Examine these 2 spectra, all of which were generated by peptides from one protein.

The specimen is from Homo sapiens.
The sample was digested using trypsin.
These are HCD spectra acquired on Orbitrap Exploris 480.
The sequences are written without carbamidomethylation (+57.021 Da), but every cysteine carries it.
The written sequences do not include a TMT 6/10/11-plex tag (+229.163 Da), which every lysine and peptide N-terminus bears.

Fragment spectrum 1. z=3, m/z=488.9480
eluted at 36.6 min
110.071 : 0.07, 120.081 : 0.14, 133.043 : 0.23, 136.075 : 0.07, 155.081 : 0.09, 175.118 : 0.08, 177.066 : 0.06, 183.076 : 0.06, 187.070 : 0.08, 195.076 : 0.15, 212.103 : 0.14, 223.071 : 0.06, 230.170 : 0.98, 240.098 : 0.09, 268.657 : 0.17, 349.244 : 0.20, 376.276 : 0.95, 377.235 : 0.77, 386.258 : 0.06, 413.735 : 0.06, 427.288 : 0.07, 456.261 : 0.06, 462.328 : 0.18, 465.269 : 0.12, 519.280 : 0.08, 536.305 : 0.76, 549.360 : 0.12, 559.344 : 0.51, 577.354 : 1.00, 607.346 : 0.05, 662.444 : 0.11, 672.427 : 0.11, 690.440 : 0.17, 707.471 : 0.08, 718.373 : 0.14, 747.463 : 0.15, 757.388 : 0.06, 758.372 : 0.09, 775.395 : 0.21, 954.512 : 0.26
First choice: FISLGE[-18.0106]ACK (prob. 0.90)
Labelled peaks:
120.081 → F immonium
133.043 → C(cam) immonium
155.081 → int. E[-18.0106]A-CO
183.076 → int. E[-18.0106]A
230.170 → intact tag
240.098 → int. GE[-18.0106]A
268.657 → y2++
349.244 → a1+
376.276 → y1+
377.235 → b1+
462.328 → a2+
519.280 → y2-NH3+
536.305 → y2+
549.360 → a3+
559.344 → b3-H2O+
577.354 → b3+
607.346 → y3+
662.444 → a4+
672.427 → b4-H2O+
690.440 → b4+
718.373 → y4+
747.463 → b5+
757.388 → y5-H2O+
758.372 → y5-NH3+
775.395 → y5+

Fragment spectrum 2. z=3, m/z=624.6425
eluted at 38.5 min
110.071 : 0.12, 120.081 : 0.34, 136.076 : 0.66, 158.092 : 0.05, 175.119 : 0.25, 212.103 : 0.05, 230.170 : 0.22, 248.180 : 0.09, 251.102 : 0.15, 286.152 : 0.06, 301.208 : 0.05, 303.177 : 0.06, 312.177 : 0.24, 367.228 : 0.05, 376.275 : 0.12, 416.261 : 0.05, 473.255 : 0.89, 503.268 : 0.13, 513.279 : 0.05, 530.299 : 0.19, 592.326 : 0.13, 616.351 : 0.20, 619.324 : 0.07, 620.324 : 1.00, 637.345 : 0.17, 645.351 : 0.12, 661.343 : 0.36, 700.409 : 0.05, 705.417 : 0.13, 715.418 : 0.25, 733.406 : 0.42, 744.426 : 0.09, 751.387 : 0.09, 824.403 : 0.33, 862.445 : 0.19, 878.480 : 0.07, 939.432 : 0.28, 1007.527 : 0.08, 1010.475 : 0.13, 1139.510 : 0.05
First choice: AGDFLEAN[+0.9840]YMNLQR (prob. 0.99)
Labelled peaks:
120.081 → F immonium
136.076 → Y immonium
158.092 → y1-NH3+
175.119 → y1+
230.170 → intact tag
286.152 → y2-NH3+
301.208 → b1+
303.177 → y2+
416.261 → y3+
473.255 → b3+
513.279 → y4-NH3+
530.299 → y4+
592.326 → a4+
620.324 → b4+
661.343 → y5+
733.406 → b5+
824.403 → y6+
862.445 → b6+
939.432 → y7+
1010.475 → y8+
1139.510 → y9+

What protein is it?
Complement C3 (C3, P01024).